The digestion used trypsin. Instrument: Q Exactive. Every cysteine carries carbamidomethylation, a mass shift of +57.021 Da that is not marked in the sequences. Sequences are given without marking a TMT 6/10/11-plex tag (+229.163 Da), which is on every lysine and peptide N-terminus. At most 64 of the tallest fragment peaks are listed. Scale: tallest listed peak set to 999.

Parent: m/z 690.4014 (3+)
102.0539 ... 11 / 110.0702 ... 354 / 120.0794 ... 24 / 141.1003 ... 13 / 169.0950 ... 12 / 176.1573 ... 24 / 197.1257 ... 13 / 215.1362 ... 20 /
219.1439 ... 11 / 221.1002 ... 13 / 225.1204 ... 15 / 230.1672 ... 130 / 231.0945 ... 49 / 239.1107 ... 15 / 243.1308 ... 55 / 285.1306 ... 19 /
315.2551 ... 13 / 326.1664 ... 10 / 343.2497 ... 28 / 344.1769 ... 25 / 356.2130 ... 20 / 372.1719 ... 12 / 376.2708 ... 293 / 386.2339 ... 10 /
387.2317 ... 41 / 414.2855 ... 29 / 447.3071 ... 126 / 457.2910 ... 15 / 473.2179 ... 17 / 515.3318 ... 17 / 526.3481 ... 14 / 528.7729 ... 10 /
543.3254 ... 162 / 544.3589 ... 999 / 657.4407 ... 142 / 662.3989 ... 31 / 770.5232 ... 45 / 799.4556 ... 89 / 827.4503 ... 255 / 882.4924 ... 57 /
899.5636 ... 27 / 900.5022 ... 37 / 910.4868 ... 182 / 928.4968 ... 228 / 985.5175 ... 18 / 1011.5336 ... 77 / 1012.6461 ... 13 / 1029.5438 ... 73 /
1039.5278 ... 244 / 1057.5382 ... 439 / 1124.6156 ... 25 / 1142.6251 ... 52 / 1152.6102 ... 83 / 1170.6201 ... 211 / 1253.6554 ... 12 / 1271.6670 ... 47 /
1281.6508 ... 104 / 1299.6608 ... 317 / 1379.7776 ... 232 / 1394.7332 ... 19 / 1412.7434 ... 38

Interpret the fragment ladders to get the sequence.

With a charge of 3+, the precursor at m/z 690.4014 amounts to 2068.182 Da as a neutral molecule.

y series, read from the C-terminus, beginning at water plus a proton (19.018):
y1 376.2708: +357.2530 = K(+229.16)
y2 447.3071: +71.0363 = A
y3 544.3589: +97.0518 = P
y4 657.4407: +113.0818 = L/I
y5 770.5232: +113.0825 = L/I
y6 899.5636: +129.0404 = E
y7 1012.6461: +113.0825 = L/I
Last y ion to whole peptide (MH+): 1056.54 = a gap of unknown composition

b series, N-terminal end first, starting from the mass of a proton (1.007):
b1 343.2497: +342.2424 = L/I with the terminal +229.16
b2 414.2855: +71.0358 = A
b3 543.3254: +129.0399 = E
b5 827.4503: +284.1249 = tentatively F + H, order unknown
b6 928.4968: +101.0465 = T
b7 1057.5382: +129.0414 = E
b8 1170.6201: +113.0819 = L/I
b9 1299.6608: +129.0407 = E
b10 1412.7434: +113.0826 = L/I

Result: LAE{284.1249}TELELLPAK, incomplete where a mass is shown. Mass does not tell L from I, so L stands for either.

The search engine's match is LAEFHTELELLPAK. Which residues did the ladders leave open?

FH weighs 284.127, for the gap of 284.1249.
Total: 2068.197 Da calculated, 2068.182 Da from the precursor.

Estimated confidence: high
Peak labels:
376.27: y1
447.31: y2
544.36: y3
657.44: y4
770.52: y5
899.56: y6
1012.65: y7
343.25: b1
414.29: b2
543.33: b3
827.45: b5
928.50: b6
1057.54: b7
1170.62: b8
1299.66: b9
1412.74: b10
526.35: y3-H2O
910.49: b6-H2O
1039.53: b7-H2O
1152.61: b8-H2O
1281.65: b9-H2O
1394.73: b10-H2O
315.26: a1
515.33: a3
799.46: a5
900.50: a6
1029.54: a7
1142.63: a8
1271.67: a9
141.10: int. PA-CO
169.10: int. PA
215.14: int. EL-CO
221.10: int. HT-H2O
225.12: int. EL-H2O
231.09: int. TE
239.11: int. HT
243.13: int. EL
285.13: int. FH
326.17: int. TEL-H2O
344.18: int. TEL
356.21: int. LEL
372.17: int. ELE
473.22: int. TELE
102.05: imm(E)
110.07: imm(H)
120.08: imm(F)
230.17: tag ion